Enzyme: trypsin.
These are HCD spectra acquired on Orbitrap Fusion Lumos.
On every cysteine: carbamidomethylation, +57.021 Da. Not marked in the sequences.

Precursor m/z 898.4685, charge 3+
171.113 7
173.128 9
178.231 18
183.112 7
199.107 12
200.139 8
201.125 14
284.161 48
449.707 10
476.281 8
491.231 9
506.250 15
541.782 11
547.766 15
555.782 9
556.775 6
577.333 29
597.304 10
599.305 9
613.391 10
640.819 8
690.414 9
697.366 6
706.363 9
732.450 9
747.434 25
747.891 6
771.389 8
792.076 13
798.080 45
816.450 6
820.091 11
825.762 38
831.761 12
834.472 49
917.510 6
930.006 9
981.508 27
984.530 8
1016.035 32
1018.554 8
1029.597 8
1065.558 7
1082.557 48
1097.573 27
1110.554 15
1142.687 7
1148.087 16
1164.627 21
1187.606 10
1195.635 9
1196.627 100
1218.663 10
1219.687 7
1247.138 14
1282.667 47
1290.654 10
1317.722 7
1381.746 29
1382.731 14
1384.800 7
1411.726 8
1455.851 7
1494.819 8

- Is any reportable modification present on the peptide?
  Modified: yes (oxidation on M17).

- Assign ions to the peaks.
  476.281 y(4), 577.333 y(5) +T, 690.414 y(6) +I, 747.434 y(7) +G, 834.472 y(8) +S, 981.508 y(9) +M(+15.99), 1082.557 y(10) +T, 541.782 y(10)++, 1195.635 y(11) +L, 1282.667 y(12) +S, 1381.746 y(13) +V, 1494.819 y(14) +L, 816.450 y(15)++ +H, 930.006 y(17)++ +LN, 1016.035 y(19)++ +GD, 1097.573 y(20)++ +Y, 1148.087 y(21)++ +T, 1196.627 y(22)++ +P, 798.080 y(22)+++, 1247.138 y(23)++ +T, 831.761 y(23)+++, 1290.654 y(24)++ +S, 201.125 b(2) +LS, 1411.726 b(13), 706.363 b(13)++, 917.510 y(9)-CH4SO, 1018.554 y(10)-CH4SO, 1187.606 y(22)-H2O++, 183.112 b(2)-H2O, 284.161 b(3)-H2O, 697.366 b(13)-H2O++, 173.128 a(2), 171.113 int(GI), 199.107 int(TP)

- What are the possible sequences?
  LSTPTYGDLNHLVSLTM(+15.99)SGITTSLR
How sure: 99%
Not ruled out: nothing close